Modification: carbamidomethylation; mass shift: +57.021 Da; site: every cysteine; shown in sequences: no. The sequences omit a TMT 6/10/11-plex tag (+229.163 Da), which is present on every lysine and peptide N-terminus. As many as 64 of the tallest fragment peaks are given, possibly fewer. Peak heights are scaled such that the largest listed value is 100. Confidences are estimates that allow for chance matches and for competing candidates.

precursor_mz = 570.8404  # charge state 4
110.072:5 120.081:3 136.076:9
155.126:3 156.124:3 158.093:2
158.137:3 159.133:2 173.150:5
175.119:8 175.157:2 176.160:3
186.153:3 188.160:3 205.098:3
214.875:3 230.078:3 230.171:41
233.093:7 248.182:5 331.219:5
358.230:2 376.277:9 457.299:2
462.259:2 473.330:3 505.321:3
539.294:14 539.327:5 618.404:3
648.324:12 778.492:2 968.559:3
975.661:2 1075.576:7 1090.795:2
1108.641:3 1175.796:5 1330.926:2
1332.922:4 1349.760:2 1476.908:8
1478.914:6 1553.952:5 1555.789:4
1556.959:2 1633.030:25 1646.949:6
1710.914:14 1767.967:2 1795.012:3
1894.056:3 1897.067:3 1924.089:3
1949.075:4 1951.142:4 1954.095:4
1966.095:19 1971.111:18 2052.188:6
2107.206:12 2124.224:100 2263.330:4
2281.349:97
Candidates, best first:
#1 TMADGNEKKLEK, 90%
PTMs: only the fixed ones
Chemical formula: C88[13C]16H178N20[15N]4O29S
Calculated monoisotopic mass: 2279.3330 Da
Matched intensity: 19%
Cleavages seen: 8 of 11
Protein: 14-3-3 protein eta (YWHAH, Q04917)
Species: Homo sapiens
Measured neutral mass: 2279.332 Da
Fragment assignments:
230.171,whole tag
331.219,b1
376.277,y1
462.259,b2
505.321,y2
618.404,y3
648.324,b4
975.661,y4
1332.922,y5
1633.030,y8

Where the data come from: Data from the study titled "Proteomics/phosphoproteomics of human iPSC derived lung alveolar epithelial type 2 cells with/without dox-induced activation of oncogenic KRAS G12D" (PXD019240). The sample was obtained from Homo sapiens. Sample conditions: strain: iPSC line with NKX2-1 GFP and SFTPC tdTomato reporters; material: iPSC-derived alveolar epithelial type 2 cells; genotype: doxycycline-inducible KRAS G12D in AAVS1; extract: whole proteome; tmt mix: doxycycline vs vehicle. Enzyme used for proteolysis: trypsin. The mass spectrometer was Q Exactive HF-X. Fragments with a clear isotope pattern were recalculated as singly charged ions.